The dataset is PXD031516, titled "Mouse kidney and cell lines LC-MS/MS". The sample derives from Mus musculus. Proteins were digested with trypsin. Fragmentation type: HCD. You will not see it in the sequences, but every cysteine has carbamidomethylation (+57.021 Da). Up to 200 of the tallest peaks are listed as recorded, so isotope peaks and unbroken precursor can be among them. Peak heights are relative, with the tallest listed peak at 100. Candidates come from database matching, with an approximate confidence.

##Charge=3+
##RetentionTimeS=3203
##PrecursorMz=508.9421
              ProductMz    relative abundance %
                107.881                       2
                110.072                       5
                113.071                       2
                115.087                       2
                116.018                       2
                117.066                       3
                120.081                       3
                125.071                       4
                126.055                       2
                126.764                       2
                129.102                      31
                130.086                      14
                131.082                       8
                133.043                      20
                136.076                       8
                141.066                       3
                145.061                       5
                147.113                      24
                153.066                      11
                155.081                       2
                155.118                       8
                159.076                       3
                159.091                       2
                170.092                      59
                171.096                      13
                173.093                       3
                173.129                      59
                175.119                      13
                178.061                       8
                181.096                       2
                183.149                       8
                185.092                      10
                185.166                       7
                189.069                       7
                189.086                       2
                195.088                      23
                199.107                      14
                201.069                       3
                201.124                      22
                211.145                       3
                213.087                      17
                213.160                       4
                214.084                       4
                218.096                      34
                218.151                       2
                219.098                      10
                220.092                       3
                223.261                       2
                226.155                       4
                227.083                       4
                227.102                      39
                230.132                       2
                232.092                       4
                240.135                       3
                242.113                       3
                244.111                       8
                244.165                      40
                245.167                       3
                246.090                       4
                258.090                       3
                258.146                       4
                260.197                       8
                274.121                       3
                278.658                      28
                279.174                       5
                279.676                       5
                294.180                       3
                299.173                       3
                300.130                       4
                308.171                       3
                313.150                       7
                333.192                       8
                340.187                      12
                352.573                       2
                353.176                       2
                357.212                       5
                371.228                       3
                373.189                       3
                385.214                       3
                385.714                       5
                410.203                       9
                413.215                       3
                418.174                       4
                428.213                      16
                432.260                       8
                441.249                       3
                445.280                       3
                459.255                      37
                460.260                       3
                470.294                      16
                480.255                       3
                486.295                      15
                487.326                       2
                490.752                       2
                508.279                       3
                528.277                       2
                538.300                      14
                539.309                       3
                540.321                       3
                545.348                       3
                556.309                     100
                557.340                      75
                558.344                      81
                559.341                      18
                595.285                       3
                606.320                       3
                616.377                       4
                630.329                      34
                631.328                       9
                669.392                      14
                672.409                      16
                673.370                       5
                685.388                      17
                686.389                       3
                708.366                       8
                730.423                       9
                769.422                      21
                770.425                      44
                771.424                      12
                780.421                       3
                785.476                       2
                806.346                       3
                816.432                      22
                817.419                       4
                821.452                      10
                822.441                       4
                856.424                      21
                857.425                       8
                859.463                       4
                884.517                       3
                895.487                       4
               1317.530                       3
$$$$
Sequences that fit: {"KEVLCPELPPGSAK": "near certain, 99%"}
PTMs: only the fixed ones
Molecular formula: C67H113N17O21S
Precursor mass error: +1.8 ppm
Bond coverage: 9 of 13
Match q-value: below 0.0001
Order taken from the database: K1-E2, P6-E7, P10-S12
Peak labels: 147.113 y1, 218.151 y2, 459.255 y5, 230.132 y5++, 556.309 y6, 278.658 y6++, 669.392 y7, 895.487 y9, 258.146 b2, 357.212 b3, 470.294 b4, 630.329 b5, 856.424 b7, 129.102 y1-H2O, 130.086 y1-NH3, 201.124 y2-NH3, 173.093 y4-NH3++, 441.249 y5-H2O, 538.300 y6-H2O, 780.421 y8-H2O, 240.135 b2-H2O, 340.187 b3-NH3, 242.113 int. PGS, 313.150 int. PGSA, 373.189 int. VLC, 410.203 int. PPGSA, 133.043 immonium C(cam), 460.260 y5 M+1, 539.309 y6-H2O M+1, 631.328 b5 M+1, 857.425 b7 M+1